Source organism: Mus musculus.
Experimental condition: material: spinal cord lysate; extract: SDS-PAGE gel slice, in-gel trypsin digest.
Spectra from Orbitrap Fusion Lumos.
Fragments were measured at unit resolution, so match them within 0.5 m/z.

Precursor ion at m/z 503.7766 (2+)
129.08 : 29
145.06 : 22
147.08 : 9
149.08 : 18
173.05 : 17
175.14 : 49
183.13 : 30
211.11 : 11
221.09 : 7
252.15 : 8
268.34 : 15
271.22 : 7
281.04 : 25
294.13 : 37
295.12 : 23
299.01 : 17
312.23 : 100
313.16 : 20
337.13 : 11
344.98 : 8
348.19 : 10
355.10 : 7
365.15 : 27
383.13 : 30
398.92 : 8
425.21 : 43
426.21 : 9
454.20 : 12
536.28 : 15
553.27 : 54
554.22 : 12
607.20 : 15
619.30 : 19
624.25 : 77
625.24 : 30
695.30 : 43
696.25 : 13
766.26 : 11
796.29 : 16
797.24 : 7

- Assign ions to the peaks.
  175.14: y1
425.21: y3
553.27: y4
624.25: y5
695.30: y6
348.19: y6++
796.29: y7
398.92: y7++
211.11: b2
383.13: b4
454.20: b5
536.28: y4-NH3
365.15: b4-H2O
183.13: a2
355.10: a4
294.13: b3-H2O or y2-H2O
312.23: y2 or b3
426.21: y3 M+1
554.22: y4 M+1
625.24: y5 M+1
696.25: y6 M+1
797.24: y7 M+1

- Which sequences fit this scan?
  (-nh3)-QVTAAQLHR
Confidence: 99%